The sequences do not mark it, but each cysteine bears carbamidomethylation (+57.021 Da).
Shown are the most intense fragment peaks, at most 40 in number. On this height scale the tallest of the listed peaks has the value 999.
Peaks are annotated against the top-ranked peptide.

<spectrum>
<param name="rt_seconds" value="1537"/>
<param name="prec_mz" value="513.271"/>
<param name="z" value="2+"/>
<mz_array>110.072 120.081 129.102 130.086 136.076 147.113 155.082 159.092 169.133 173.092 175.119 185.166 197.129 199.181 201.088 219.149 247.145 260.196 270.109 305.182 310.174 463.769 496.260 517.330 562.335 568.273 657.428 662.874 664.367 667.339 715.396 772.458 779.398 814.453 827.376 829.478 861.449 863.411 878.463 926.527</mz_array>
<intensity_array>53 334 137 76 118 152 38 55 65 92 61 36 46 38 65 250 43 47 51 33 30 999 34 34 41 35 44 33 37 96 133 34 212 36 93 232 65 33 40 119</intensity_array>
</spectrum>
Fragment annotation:
mz,ion
147.113,y1 +K
305.182,y3 +SA
517.330,y5 +VL
664.367,y6 +M[+15.9949]
779.398,y7 +D
878.463,y8 +V
247.145,b2 +FV
129.102,y1-H2O
130.086,y1-NH3
715.396,y7-CH4SO
861.449,y8-NH3
219.149,a2
120.081,Imm-F
Call: FVDM[+15.9949]VLSAK (almost certain)
Formula: C46H76N10O14S
Monoisotopic mass: 1024.5263 Da
Matched intensity: 37%
Bonds covered: 6 of 8
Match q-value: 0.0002

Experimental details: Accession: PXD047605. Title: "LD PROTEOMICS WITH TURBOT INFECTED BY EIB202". Derived from Scophthalmus maximus. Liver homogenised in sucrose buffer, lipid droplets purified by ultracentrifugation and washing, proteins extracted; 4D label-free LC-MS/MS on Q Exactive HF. Protein cleavage by trypsin. Run on Q Exactive HF, fragmented with HCD.